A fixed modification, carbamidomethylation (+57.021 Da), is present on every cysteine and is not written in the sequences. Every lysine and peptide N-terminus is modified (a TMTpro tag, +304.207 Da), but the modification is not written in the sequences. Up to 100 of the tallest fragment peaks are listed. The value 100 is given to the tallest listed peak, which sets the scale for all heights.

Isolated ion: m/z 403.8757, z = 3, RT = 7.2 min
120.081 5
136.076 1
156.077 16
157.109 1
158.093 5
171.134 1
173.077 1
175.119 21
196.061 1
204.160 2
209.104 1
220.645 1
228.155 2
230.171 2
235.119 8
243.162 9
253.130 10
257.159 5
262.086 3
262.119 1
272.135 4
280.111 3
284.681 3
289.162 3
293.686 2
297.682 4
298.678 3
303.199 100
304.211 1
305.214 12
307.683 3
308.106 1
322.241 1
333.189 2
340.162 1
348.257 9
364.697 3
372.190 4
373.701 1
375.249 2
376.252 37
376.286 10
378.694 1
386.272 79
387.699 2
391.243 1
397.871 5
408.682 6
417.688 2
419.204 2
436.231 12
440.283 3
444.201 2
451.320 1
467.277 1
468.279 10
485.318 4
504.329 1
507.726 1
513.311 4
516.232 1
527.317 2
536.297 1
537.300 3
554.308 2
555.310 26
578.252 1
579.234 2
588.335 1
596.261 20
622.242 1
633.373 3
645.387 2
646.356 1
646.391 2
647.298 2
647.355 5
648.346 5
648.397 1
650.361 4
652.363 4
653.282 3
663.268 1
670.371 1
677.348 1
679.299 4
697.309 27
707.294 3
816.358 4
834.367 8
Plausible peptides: {"AHTCFNR": "near certain, 99%"}
Formula: C45[13C]7H81N15[15N]2O14S; Calculated mass: 1208.6045 Da; Explained intensity: 36%; Bond coverage: 6 of 6
Annotation:
mz,ion
376.252,b1
697.309,y5
175.119,y1
596.261,y4
436.231,y3
305.214,whole tag
348.257,a1
834.367,y6
408.682,y6-H2O²⁺
397.871,precursor-H2O³⁺
158.093,y1-NH3
120.081,imm(F)
257.159,b2²⁺
513.311,b2
485.318,a2
272.135,y2-NH3
679.299,y5-H2O
816.358,y6-H2O
289.162,y2
298.678,b3-H2O²⁺
307.683,b3²⁺
417.688,y6²⁺
419.204,y3-NH3
387.699,b4²⁺
579.234,y4-NH3
578.252,y4-H2O
157.109,y1-H2O
378.694,b4-H2O²⁺

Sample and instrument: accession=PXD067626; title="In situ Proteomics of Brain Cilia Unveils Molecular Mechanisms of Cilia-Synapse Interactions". Organism of origin: Mus musculus. Protein cleavage by trypsin. The fragments were produced by HCD.